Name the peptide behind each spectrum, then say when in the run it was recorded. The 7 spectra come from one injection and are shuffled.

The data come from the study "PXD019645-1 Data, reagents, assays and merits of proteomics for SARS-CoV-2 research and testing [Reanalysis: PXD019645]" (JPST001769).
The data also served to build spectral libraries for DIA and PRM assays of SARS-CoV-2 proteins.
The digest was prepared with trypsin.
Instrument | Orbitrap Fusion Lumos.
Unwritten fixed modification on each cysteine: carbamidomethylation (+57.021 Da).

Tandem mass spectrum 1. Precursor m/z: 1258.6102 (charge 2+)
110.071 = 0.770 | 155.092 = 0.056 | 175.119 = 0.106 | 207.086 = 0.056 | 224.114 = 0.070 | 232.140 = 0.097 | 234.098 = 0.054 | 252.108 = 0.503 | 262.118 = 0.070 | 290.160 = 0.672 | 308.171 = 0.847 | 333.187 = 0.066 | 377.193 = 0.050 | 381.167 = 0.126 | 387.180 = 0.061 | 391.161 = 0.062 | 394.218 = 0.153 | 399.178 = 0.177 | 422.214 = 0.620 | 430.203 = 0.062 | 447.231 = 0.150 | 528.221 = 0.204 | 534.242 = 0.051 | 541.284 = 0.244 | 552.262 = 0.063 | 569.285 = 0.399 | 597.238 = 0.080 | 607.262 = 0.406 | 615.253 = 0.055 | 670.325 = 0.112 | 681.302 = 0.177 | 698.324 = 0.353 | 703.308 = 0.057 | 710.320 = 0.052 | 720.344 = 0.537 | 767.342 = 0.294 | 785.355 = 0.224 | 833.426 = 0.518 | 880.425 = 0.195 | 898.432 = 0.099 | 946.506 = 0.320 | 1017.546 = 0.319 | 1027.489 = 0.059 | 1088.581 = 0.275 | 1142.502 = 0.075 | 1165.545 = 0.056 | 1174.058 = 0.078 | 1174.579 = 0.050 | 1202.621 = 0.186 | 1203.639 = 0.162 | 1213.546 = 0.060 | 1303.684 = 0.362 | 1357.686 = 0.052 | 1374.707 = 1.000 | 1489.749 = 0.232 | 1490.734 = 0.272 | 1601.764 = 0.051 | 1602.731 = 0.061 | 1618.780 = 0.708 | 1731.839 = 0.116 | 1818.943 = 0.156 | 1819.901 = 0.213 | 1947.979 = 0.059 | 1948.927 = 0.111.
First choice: GIHNFESIEDATNAALLLCNTGR
How sure: confident
Interpreted peaks: immonium H = 110.071; y1 = 175.119; int. HN-CO = 224.114; y2 = 232.140; int. HN = 252.108; int. NF = 262.118; b3-H2O = 290.160; b3 = 308.171; y3 = 333.187; int. NFE = 391.161; a4 = 394.218; int. HNF = 399.178; b4 = 422.214; y4-NH3 = 430.203; y4 = 447.231; int. HNFE = 528.221; a5 = 541.284; b5-NH3 = 552.262; b5 = 569.285; y5 = 607.262; a6 = 670.325; b6-NH3 = 681.302; b6 = 698.324; y6-NH3 = 703.308; y6 = 720.344; b7-H2O = 767.342; b7 = 785.355; y7 = 833.426; b8-H2O = 880.425; b8 = 898.432; y8 = 946.506; y9 = 1017.546; b9 = 1027.489; y10 = 1088.581; b10 = 1142.502; y11 = 1202.621; b11 = 1213.546; y12 = 1303.684; y13-NH3 = 1357.686; y13 = 1374.707; y14 = 1489.749; y15-NH3 = 1601.764; y15 = 1618.780; y16 = 1731.839
Elution time: 13.7 minutes

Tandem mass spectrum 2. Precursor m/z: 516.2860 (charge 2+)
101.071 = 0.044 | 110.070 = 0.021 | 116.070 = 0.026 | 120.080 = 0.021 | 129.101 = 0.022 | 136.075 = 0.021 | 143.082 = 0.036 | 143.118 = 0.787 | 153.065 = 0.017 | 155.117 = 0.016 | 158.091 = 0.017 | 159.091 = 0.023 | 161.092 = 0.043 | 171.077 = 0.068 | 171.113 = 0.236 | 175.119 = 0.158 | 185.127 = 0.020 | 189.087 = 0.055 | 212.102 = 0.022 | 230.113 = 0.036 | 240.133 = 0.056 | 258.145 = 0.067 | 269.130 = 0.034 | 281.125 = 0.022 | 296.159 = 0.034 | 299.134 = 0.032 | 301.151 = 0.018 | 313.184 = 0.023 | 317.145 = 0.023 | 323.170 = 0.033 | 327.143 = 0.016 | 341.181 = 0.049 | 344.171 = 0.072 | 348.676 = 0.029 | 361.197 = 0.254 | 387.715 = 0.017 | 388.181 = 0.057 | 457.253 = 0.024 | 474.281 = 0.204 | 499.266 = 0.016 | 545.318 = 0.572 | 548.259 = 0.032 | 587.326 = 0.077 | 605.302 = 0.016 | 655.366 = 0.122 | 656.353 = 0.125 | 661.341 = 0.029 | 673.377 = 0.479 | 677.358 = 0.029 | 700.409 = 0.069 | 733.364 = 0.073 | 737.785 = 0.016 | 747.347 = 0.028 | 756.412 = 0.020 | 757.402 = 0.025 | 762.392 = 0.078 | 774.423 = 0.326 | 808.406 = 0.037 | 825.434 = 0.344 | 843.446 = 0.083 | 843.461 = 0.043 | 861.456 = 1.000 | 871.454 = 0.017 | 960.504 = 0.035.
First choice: GLSTQAIWR
How sure: confident
Interpreted peaks: immonium Q = 101.071; a2 = 143.118; y1-NH3 = 158.091; immonium W = 159.091; int. ST-CO = 161.092; int. ST-H2O = 171.077; b2 = 171.113; y1 = 175.119; int. AI = 185.127; int. ST = 189.087; int. TQ-H2O = 212.102; int. TQ = 230.113; b3-H2O = 240.133; b3 = 258.145; int. STQ-H2O = 299.134; int. TQA = 301.151; int. QAI = 313.184; int. STQ = 317.145; b4-H2O = 341.181; y2-NH3 = 344.171; y2 = 361.197; y6++ = 387.715; int. STQA = 388.181; y3-NH3 = 457.253; y3 = 474.281; int. QAIW = 499.266; y4 = 545.318; y5-NH3 = 656.353; y5 = 673.377; y6-H2O = 756.412; y6-NH3 = 757.402; y6 = 774.423; y7-H2O = 843.446; y7 = 861.456
Elution time: 9.2 minutes

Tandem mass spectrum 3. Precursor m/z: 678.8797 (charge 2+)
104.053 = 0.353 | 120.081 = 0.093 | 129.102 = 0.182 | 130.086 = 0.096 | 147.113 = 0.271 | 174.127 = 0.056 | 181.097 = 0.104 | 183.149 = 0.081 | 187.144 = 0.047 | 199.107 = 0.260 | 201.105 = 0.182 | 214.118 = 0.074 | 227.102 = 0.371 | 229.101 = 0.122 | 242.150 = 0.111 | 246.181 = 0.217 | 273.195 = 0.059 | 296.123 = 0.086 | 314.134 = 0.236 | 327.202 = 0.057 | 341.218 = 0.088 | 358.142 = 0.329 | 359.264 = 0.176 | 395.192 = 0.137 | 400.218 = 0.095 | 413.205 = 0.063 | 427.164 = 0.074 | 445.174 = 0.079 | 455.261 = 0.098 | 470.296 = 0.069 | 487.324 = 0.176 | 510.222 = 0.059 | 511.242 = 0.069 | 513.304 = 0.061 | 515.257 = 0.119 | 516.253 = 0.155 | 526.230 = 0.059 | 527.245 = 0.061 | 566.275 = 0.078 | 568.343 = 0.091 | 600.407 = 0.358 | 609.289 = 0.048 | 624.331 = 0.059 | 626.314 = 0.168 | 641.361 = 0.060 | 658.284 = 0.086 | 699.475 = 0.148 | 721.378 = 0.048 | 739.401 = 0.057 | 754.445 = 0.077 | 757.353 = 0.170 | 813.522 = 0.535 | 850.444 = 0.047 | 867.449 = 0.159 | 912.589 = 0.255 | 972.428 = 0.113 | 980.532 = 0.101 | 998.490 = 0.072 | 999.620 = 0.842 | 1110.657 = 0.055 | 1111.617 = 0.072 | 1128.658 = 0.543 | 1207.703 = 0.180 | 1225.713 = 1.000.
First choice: MPESVNVLQIVK
How sure: confident
Interpreted peaks: immonium M = 104.053; y1-H2O = 129.102; y1-NH3 = 130.086; y1 = 147.113; int. PE-CO = 199.107; a2 = 201.105; int. VN = 214.118; int. PE = 227.102; b2 = 229.101; int. LQ = 242.150; y2 = 246.181; int. PES-H2O = 296.123; int. PES = 314.134; int. NVL = 327.202; int. VLQ = 341.218; b3 = 358.142; y3 = 359.264; int. SVNV = 400.218; int. PESV = 413.205; b4-H2O = 427.164; b4 = 445.174; int. NVLQ = 455.261; y4-NH3 = 470.296; y4 = 487.324; b5-H2O = 526.230; int. PESVN = 527.245; y5 = 600.407; int. PESVNV = 626.314; b6 = 658.284; y6 = 699.475; b7 = 757.353; y7 = 813.522; y8 = 912.589; b9 = 998.490; y9 = 999.620; y10-H2O = 1110.657; y10 = 1128.658; y11-H2O = 1207.703; y11 = 1225.713
Elution time: 12.7 minutes

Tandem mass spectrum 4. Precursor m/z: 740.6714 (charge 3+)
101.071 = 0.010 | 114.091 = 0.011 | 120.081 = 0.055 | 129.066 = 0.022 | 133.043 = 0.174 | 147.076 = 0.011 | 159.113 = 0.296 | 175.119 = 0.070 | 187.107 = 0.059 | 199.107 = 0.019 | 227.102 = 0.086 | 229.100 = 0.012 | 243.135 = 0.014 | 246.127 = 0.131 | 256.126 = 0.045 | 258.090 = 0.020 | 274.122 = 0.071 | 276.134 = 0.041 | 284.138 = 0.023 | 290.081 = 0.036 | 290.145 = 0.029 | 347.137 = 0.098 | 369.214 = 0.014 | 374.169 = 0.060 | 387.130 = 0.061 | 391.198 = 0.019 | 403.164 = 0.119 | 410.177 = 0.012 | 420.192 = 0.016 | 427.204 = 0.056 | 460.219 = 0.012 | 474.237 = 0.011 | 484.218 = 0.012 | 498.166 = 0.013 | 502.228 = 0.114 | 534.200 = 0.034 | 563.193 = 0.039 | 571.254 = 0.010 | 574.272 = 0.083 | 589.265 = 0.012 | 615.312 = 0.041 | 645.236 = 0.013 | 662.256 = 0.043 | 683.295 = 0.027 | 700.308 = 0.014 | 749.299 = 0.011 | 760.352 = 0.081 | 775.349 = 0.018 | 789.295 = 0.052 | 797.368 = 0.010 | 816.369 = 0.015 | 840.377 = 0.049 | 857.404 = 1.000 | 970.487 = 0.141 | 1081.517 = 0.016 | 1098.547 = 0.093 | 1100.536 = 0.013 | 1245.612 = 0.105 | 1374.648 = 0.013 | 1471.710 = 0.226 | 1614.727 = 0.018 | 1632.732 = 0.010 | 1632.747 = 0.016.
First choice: SVCLECPEFQIPWFHDR
How sure: confident
Interpreted peaks: immonium Q = 101.071; immonium F = 120.081; immonium C(cam) = 133.043; a2 = 159.113; y1 = 175.119; b2 = 187.107; int. PE-CO = 199.107; int. PE = 227.102; int. LE = 243.135; int. CL-CO = 246.127; int. CP = 258.090; int. CL = 274.122; int. FQ = 276.134; int. PW = 284.138; int. EC = 290.081; y2 = 290.145; b3 = 347.137; int. PEF = 374.169; int. ECP = 387.130; int. CLE = 403.164; y3-NH3 = 410.177; y3 = 427.204; b4 = 460.219; int. VCLE = 502.228; int. CPEF = 534.200; int. CLEC = 563.193; b5-H2O = 571.254; y4 = 574.272; b5 = 589.265; int. PEFQI = 615.312; int. PWFHD = 683.295; b6 = 749.299; y5 = 760.352; y12++ = 816.369; y6-NH3 = 840.377; y6 = 857.404; y7 = 970.487; y8-NH3 = 1081.517; y8 = 1098.547; y9 = 1245.612; y10 = 1374.648; y11 = 1471.710
Elution time: 14.6 minutes

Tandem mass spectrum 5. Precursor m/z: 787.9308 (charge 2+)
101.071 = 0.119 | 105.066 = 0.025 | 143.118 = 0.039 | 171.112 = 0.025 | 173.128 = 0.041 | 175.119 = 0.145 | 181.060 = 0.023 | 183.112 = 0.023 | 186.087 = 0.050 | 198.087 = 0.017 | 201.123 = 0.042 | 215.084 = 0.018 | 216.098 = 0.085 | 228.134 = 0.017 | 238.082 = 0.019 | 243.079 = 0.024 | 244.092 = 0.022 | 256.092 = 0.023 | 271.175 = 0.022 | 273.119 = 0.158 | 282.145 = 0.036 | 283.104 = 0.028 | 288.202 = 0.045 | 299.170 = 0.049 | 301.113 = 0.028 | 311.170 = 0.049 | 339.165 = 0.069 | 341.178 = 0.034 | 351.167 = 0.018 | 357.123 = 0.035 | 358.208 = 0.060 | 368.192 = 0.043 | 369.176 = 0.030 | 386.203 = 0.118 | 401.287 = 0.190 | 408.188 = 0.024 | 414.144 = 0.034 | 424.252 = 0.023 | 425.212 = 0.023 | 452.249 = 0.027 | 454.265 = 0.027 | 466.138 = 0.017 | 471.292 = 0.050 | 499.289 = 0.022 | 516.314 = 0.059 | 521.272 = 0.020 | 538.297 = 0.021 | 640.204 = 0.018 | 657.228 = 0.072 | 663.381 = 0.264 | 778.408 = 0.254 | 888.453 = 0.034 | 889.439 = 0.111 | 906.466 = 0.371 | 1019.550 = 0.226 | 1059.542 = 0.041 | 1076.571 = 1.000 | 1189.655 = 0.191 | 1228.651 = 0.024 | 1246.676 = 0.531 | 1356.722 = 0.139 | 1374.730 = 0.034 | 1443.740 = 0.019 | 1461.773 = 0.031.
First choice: ISQGLGLQDFDLIR
How sure: confident
Interpreted peaks: immonium Q = 101.071; int. GL-CO = 143.118; int. GL = 171.112; a2 = 173.128; y1 = 175.119; b2-H2O = 183.112; int. QG = 186.087; int. SQ-H2O = 198.087; b2 = 201.123; int. SQ = 216.098; int. GLG = 228.134; int. QD = 244.092; y2-NH3 = 271.175; int. SQG = 273.119; y2 = 288.202; int. QGL = 299.170; b3-H2O = 311.170; a4 = 358.208; b4-H2O = 368.192; b4-NH3 = 369.176; b4 = 386.203; y3 = 401.287; a5 = 471.292; b5 = 499.289; y4 = 516.314; b6-H2O = 538.297; y5 = 663.381; y6 = 778.408; y7-H2O = 888.453; y7-NH3 = 889.439; y7 = 906.466; y8 = 1019.550; b10 = 1059.542; y9 = 1076.571; y10 = 1189.655; y11 = 1246.676; y12-H2O = 1356.722; y12 = 1374.730; y13 = 1461.773
Elution time: 14.8 minutes

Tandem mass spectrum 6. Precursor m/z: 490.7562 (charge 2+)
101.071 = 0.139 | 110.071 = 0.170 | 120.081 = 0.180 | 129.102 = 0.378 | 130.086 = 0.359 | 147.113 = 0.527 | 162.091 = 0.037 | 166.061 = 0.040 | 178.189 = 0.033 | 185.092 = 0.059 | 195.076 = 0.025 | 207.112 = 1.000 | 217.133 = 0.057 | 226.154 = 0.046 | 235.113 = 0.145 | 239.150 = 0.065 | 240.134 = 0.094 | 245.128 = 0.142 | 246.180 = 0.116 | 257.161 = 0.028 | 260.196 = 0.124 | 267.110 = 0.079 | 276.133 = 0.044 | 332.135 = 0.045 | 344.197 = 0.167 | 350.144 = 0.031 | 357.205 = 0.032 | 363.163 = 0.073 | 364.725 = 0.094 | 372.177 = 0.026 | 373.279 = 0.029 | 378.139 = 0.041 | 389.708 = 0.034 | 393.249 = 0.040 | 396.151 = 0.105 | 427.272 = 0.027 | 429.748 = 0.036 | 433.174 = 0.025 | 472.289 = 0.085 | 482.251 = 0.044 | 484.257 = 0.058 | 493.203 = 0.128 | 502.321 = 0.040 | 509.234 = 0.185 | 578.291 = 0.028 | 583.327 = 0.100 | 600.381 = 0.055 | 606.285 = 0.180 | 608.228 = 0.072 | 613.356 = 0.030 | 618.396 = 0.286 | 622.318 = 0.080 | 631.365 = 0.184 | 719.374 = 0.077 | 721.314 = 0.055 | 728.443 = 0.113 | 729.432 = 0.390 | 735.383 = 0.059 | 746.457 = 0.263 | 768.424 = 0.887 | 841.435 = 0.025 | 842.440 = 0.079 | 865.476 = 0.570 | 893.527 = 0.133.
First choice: DPHEEILK
How sure: confident
Interpreted peaks: immonium H = 110.071; y1-H2O = 129.102; y1-NH3 = 130.086; y1 = 147.113; a2 = 185.092; b2-H2O = 195.076; y2 = 260.196; b3-H2O = 332.135; b3 = 350.144; int. EEI = 372.177; y3 = 373.279; int. HEE-H2O = 378.139; int. HEE = 396.151; int. PHEE = 493.203; y4 = 502.321; int. HEEI = 509.234; int. PHEEI = 606.285; b5 = 608.228; y5-H2O = 613.356; y5 = 631.365; int. PHEEIL = 719.374; b6 = 721.314; y6 = 768.424; y7 = 865.476
Elution time: 4.9 minutes

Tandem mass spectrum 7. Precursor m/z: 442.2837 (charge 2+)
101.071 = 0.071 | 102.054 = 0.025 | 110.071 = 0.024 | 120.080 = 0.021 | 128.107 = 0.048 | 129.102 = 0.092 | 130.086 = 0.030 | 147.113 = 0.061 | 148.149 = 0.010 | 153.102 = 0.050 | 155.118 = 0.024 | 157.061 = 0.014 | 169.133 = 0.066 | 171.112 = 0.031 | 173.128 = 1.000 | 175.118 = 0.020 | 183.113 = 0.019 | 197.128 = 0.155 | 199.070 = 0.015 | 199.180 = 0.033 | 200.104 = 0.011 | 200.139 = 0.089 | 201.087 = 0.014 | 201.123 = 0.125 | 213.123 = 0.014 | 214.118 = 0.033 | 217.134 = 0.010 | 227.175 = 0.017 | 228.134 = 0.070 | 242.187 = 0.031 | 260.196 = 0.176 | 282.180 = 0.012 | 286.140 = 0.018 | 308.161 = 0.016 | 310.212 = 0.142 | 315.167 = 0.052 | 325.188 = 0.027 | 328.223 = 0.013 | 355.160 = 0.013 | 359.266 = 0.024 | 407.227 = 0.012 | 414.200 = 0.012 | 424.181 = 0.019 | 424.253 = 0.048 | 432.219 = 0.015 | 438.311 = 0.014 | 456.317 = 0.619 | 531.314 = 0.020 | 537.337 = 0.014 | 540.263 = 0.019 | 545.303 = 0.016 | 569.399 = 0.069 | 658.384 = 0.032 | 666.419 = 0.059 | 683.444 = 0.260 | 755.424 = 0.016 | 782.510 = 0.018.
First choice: TVNIPVLK
How sure: confident
Interpreted peaks: y1-H2O = 129.102; y1-NH3 = 130.086; y1 = 147.113; int. PV-CO = 169.133; a2 = 173.128; b2-H2O = 183.113; int. PV = 197.128; int. NI-CO = 200.139; b2 = 201.123; int. VN = 214.118; int. NI = 228.134; y2-H2O = 242.187; y2 = 260.196; int. IPV = 310.212; b3 = 315.167; int. NIP = 325.188; y3 = 359.266; int. VNIP = 424.253; y4 = 456.317; y5 = 569.399; y6-NH3 = 666.419; y6 = 683.444; y7 = 782.510
Elution time: 9.9 minutes